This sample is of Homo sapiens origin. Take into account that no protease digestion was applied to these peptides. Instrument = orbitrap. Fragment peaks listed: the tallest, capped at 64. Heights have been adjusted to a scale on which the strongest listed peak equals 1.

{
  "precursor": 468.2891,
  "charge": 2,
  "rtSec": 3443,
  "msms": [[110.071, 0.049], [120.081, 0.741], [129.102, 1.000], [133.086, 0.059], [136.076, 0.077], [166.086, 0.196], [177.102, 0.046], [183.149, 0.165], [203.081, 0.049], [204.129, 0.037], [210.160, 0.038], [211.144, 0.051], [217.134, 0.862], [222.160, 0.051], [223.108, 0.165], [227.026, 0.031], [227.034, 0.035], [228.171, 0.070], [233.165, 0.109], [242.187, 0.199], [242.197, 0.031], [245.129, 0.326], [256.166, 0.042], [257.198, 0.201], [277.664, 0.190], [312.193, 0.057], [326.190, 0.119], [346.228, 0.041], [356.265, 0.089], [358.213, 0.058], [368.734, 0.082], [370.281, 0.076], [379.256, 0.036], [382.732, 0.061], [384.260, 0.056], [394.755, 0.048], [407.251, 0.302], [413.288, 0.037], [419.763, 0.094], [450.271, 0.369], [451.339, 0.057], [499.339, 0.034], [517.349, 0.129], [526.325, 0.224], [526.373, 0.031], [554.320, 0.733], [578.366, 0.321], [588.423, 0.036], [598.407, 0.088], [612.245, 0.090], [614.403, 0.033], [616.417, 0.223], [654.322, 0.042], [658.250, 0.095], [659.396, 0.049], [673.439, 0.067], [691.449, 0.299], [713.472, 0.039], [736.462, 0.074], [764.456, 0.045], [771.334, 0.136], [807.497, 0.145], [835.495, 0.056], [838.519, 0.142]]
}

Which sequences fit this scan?
PFLKKVGF
Match probability: 0.99

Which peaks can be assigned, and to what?
120.08 → imm(F)
166.09 → y1
217.13 → a2
223.11 → y2
245.13 → b2
346.23 → y6++
356.27 → int KKV
358.21 → b3
370.28 → int LKK
413.29 → int KKVG
419.76 → y7++
450.27 → y4
517.35 → int FLKK
578.37 → y5
614.40 → b5
691.45 → y6
713.47 → b6
838.52 → y7

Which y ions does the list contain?
y1, y2, y4, y5, y6 and y7.

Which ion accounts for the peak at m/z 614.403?
m/z 614.403: b5, the first 5 residues (PFLKK), charge 1+.

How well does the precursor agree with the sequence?
-0.4 ppm, based on a calculated m/z of 468.2893.

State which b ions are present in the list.
b2, b3, b5 and b6.